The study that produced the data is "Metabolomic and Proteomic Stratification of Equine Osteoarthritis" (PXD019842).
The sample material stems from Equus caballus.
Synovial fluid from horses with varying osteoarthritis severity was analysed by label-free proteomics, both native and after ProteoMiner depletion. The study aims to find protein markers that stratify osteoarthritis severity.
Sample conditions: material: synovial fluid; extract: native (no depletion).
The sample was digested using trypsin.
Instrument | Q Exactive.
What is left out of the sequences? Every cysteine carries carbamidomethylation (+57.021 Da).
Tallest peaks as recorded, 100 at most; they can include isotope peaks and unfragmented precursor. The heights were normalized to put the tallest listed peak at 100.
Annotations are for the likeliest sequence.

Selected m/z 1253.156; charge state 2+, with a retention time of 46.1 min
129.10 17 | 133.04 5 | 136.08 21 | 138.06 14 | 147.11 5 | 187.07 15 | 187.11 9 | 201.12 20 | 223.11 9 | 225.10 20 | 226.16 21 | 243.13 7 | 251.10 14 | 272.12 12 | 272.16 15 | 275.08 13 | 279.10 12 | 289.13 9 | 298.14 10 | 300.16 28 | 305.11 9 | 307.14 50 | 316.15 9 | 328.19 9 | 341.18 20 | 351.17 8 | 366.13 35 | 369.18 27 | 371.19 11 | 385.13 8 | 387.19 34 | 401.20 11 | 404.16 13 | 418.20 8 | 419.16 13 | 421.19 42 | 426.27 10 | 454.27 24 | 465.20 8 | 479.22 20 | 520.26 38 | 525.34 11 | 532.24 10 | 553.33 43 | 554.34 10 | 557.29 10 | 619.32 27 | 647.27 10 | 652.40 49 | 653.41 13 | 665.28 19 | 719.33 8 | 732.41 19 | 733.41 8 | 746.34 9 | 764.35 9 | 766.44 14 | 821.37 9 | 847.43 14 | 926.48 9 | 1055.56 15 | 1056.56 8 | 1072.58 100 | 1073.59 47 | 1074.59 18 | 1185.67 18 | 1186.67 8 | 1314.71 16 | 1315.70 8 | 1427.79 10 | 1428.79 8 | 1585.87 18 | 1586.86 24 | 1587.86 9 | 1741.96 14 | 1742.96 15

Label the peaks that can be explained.
1072.58 = y(9), 307.14 = y(2), 652.40 = internal PKDIVV, 1073.59 = y(9) isotope, 553.33 = internal PKDIV, 421.19 = y(3), 520.26 = y(4), 366.13 = internal SYD, 387.19 = b(4), 300.16 = b(3), 369.18 = b(4)-H2O, 619.32 = y(5), 454.27 = internal IPKD, 1586.86 = y(14) isotope, 136.08 = Imm-Y, 226.16 = internal PK, 341.18 = internal PKD, 201.12 = internal LS, 479.22 = internal DLSY, 665.28 = b(6), 732.41 = y(6), 1074.59 = y(9) 2nd isotope, 1585.87 = y(14), 1185.67 = y(10), 129.10 = y(1)-H2O, 1314.71 = y(11), 187.07 = b(2), 1055.56 = y(9)-NH3, 1742.96 = y(16) isotope, 272.16 = a(3), 1741.96 = y(16), 251.10 = internal SY, 847.43 = y(7), 404.16 = y(3)-NH3, 275.08 = internal NC, 653.41 = internal PKDIVV isotope, 272.12 = internal DVG, 279.10 = internal YD, 401.20 = internal SALE, 371.19 = internal DVGV, 647.27 = b(6)-H2O, 532.24 = b(5)-H2O, 298.14 = internal DLS-H2O, 426.27 = internal IVVN, 554.34 = internal PKDIV isotope, 1427.79 = y(12), 821.37 = b(8), 764.35 = b(7), 1587.86 = y(14) 2nd isotope, 746.34 = b(7)-H2O, 187.11 = internal VS, 223.11 = internal SY-CO, 289.13 = y(2)-H2O, 316.15 = internal DLS, 328.19 = internal DIV, 1428.79 = y(12) isotope, 1186.67 = y(10) isotope, 1315.70 = y(11) isotope, 733.41 = y(6) isotope, 465.20 = internal SYDV, 1056.56 = y(9)-NH3 isotope, 243.13 = internal LE, 133.04 = Imm-C(cam), 147.11 = y(1)

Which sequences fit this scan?
  ADLSYDVGVSALEIPKDIVVNCK 99%

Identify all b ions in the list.
b2, b3, b4, b6, b7 and b8.

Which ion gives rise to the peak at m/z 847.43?
At m/z 847.43 the ion is y(7), which denotes the last 7 residues (DIVVNCK), charge 1+.